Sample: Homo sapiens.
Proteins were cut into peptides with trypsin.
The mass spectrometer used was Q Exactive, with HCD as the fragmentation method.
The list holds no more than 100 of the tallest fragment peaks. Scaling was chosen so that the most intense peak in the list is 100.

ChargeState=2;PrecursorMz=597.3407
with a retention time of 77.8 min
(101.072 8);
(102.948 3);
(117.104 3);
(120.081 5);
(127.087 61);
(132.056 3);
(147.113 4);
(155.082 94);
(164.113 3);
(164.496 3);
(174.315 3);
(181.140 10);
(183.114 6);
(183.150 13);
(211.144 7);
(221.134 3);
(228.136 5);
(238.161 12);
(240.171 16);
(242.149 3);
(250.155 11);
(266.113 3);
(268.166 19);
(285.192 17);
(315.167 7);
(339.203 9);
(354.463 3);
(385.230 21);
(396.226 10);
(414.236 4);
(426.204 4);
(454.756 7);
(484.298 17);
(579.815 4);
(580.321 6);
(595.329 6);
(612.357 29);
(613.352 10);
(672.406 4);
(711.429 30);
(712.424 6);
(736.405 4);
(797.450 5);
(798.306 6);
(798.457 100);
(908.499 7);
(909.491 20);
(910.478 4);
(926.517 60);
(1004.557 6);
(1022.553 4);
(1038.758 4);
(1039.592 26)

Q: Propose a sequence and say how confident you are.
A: GPLQSVQVFGR[Label:13C(6)] (prob. 99%)

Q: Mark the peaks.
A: 798.457 y7 | 155.082 b2 | 127.087 a2 | 926.517 y8 | 711.429 y6 | 612.357 y5 | 1039.592 y9 | 385.230 y3 | 909.491 y8-NH3 | 268.166 b3 | 484.298 y4 | 240.171 a3 | 183.150 int PL-CO | 238.161 y2 | 250.155 b3-H2O | 396.226 b4 | 181.140 y1 | 339.203 int PLQ | 101.072 immonium Q | 454.756 y8-H2O 2+ | 211.144 int PL | 908.499 y8-H2O | 315.167 int QSV | 595.329 y5-NH3 | 228.136 int VQ | 120.081 immonium F | 414.236 int SVQV | 242.149 int LQ | 221.134 y2-NH3 | 164.113 y1-NH3